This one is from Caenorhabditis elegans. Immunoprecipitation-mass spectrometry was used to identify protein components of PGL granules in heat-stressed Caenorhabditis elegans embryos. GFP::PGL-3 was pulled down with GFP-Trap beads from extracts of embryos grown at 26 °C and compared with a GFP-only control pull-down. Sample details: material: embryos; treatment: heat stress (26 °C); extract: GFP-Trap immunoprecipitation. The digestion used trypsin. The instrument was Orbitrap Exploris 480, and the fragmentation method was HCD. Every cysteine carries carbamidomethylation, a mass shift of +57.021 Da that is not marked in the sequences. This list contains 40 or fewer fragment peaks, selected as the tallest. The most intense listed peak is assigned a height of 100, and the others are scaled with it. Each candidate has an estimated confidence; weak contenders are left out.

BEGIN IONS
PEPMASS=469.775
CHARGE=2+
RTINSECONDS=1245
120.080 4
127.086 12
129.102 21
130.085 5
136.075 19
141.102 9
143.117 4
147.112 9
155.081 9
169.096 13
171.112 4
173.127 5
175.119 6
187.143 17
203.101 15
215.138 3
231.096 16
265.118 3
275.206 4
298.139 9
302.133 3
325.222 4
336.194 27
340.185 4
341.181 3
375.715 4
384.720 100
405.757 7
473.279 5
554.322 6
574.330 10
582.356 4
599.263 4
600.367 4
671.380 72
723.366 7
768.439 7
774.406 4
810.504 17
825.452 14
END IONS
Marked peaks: 175.119 = y1 | 473.279 = y4 | 574.330 = y5 | 671.380 = y6 | 336.194 = y6++ | 768.439 = y7 | 384.720 = y7++ | 825.452 = y8 | 171.112 = b2 | 375.715 = y7-H2O++ | 143.117 = a2 | 127.086 = int GP-CO | 155.081 = int GP
Leading candidate: LGPPTAVQR
Confidence: 0.99
PTMs: none
Calculated mass: 937.5345 Da
Share of listed intensity explained: 56%
Cleavages seen: 6 of 8
Protein match: TRansport of membrane to Cell Surface (trcs-2, Q22047)
Position in protein: 173-181
Residues the ladder does not order: A6-Q8